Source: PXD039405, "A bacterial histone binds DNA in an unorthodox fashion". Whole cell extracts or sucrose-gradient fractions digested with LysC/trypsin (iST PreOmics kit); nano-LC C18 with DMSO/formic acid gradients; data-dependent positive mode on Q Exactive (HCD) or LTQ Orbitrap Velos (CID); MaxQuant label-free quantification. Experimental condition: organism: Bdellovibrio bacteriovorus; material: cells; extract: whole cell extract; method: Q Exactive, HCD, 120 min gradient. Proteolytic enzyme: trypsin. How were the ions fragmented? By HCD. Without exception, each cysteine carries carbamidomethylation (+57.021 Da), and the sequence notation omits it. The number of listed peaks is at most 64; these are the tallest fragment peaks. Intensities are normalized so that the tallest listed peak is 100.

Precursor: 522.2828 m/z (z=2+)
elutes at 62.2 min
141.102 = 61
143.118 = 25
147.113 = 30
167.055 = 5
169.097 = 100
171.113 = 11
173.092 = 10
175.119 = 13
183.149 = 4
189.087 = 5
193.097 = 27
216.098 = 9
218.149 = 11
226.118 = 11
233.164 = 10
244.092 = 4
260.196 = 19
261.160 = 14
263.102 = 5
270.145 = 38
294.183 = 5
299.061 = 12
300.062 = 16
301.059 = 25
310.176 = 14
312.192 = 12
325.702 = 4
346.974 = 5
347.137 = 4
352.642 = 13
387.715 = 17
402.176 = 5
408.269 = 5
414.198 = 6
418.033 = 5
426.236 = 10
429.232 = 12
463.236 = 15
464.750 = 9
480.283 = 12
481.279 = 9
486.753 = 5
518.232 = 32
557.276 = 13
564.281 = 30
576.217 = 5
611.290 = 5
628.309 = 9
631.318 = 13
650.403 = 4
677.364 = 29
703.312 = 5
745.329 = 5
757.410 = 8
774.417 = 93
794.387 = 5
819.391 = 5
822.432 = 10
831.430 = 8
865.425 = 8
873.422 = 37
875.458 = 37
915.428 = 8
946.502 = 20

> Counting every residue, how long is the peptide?
A total of 10 residues.

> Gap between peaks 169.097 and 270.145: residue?
Between the peaks lies a gap of 101.048, matching threonine (T), for which the residue mass is 101.048.

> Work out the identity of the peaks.
141.102 a2, 147.113 y1, 169.097 b2, 173.092 int. AT, 216.098 int. TN, 218.149 y2, 270.145 b3, 294.183 int. TPL-H2O, 312.192 int. TPL, 347.137 int. TNM, 387.715 y7++, 426.236 int. PLTN, 429.232 y8-H2O++, 463.236 y4, 464.750 y9-H2O++, 480.283 b5, 557.276 int. PLTNM, 564.281 y5, 628.309 int. PLTNMA, 677.364 y6, 774.417 y7, 875.458 y8, 946.502 y9

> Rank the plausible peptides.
{"PATPLTNMAK": "very strong"}

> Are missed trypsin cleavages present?
Count: 0.

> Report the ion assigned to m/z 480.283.
The ion at m/z 480.283 is b5, corresponding to the first 5 residues (PATPL), charge 1+.